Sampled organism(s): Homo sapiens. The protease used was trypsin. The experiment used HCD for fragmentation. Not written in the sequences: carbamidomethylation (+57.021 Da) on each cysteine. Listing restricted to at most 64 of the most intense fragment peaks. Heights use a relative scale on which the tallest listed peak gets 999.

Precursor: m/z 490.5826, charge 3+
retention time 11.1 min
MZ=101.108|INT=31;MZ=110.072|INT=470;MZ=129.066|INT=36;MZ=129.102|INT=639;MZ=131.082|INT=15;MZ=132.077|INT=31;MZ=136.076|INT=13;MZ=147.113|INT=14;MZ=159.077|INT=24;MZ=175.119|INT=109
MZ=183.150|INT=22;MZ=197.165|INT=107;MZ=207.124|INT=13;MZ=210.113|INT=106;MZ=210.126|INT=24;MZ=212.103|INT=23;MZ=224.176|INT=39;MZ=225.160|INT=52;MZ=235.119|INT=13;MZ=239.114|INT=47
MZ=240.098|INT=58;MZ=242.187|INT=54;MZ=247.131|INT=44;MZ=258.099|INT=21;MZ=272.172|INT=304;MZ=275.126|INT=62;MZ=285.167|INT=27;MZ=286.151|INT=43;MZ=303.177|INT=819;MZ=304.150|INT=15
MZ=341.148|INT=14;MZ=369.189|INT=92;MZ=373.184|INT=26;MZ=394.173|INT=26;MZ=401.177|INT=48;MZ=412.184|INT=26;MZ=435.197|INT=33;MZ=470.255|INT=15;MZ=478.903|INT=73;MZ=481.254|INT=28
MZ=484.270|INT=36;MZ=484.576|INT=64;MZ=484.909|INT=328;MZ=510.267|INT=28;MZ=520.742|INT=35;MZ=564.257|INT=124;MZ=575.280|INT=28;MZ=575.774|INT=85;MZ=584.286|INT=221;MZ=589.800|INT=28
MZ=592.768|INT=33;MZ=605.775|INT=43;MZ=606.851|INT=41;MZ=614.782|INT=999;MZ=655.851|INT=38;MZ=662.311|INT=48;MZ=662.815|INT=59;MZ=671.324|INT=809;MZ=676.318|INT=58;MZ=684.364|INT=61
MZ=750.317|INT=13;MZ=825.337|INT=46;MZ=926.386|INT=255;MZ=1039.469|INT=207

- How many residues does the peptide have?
  12 residues in total.

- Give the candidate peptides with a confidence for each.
  KLTSSTDRYDQR
Confidence in the match: 99%

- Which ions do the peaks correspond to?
  101.108 [a1+], 136.076 [Y immonium], 175.119 [y1+], 207.124 [b4-NH3++], 224.176 [b2-H2O+], 225.160 [b2-NH3+], 242.187 [b2+], 285.167 [y2-H2O+], 286.151 [y2-NH3+], 303.177 [y2+], 369.189 [y5++], 373.184 [internal TDR], 401.177 [y3-NH3+], 435.197 [internal DRY], 484.576 [precursor-H2O+++], 484.909 [precursor-NH3+++], 520.742 [y8++], 564.257 [y9++], 575.280 [b10-H2O++], 575.774 [b10-NH3++], 584.286 [b10++], 605.775 [y10-H2O++], 614.782 [y10++], 662.815 [y11-NH3++], 671.324 [y11++]

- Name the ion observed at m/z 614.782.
  The peak at m/z 614.782 is assigned to y10++, which represents the last 10 residues (TSSTDRYDQR), charge 2+.

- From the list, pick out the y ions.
  y1, y2, y5, y8, y9, y10 and y11.

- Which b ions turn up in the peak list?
  b2 and b10.